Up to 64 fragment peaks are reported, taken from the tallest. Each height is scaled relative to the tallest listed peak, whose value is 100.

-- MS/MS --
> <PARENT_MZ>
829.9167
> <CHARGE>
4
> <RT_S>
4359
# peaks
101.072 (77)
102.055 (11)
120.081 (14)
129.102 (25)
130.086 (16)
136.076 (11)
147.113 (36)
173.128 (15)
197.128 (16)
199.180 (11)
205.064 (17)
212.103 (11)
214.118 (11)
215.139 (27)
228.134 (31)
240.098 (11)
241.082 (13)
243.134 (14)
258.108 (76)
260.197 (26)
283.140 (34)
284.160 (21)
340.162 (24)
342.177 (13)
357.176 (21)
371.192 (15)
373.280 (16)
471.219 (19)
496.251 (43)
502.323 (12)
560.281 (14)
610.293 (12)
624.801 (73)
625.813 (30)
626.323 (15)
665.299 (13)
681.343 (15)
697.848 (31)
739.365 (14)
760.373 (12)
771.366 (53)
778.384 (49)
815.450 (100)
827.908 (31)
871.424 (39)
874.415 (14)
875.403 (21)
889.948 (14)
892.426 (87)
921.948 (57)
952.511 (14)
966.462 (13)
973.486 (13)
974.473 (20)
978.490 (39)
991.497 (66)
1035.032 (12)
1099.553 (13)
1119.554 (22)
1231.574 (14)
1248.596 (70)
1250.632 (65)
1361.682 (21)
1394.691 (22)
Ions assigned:
- 147.113: y1 +K
- 260.197: y2 +L
- 373.280: y3 +L
- 502.323: y4 +E
- 815.450: y7 +PSE
- 952.511: y8 +H
- 1250.632: y11 +PNS
- 1394.691: y13 +GS
- 697.848: y13++
- 771.366: y14++ +M[+15.9949]
- 827.908: y15++ +I
- 871.424: y16++ +S
- 921.948: y17++ +T
- 978.490: y18++ +L
- 1035.032: y19++ +I
- 1099.553: y20++ +E
- 283.140: b3 +GPQ
- 340.162: b4 +G
- 665.299: b9
- 778.384: b10 +I
- 892.426: b11 +N
- 991.497: b12 +V
- 1119.554: b13 +Q
- 1248.596: b14 +E
- 1361.682: b15 +I
- 129.102: y1-H2O
- 130.086: y1-NH3
- 739.365: y14-CH4SO++
- 889.948: y17-CH4SO++
- 760.373: b10-H2O
- 874.415: b11-H2O
- 875.403: b11-NH3
- 973.486: b12-H2O
- 974.473: b12-NH3
- 1231.574: b14-NH3
- 197.128: internal LT-H2O
- 205.064: internal M[+15.9949]G
- 212.103: internal PN
- 214.118: internal NV
- 215.139: internal LT
- 228.134: internal IN
- 240.098: internal QE-H2O
- 243.134: internal EI
- 258.108: internal QE
- 342.177: internal NVQ
- 357.176: internal VQE
- 371.192: internal QEI
- 471.219: internal NVQE
- 101.072: Q immonium
- 102.055: E immonium
Sequence: GPQGPGGGGINVQEILTSIM[+15.9949]GSPNSHPSEELLK (confidence 0.90); PGQGPGGGGINVQEILTSIM[+15.9949]GSPNSHPSEELLK (confidence 0.05)
Two adjacent residues could be the other way round.
Chemical formula: C141H230N40O50S; Monoisotopic mass: 3315.6405 Da; Precursor mass error: -0.9 ppm; Share of listed intensity explained: 83%; Cleavages seen: 21 of 32; Order not fixed by the main ion series: G1-Q3, P5-G9, G21-S22, P23-S25, P27-E29

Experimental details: The material is from Homo sapiens. The study develops a proteomic method to map SUMO2 modification sites on a proteome-wide scale. Human cells expressing 6His-tagged SUMO2 with a T90K mutation were used; SUMO2-conjugated proteins were purified and digested, and diGly-lysine remnant peptides were immunoprecipitated and analysed by LC-MS/MS, with heat shock among the conditions. The sample: material: cells; method: Q Exactive LC-MS/MS. Frag. method: HCD.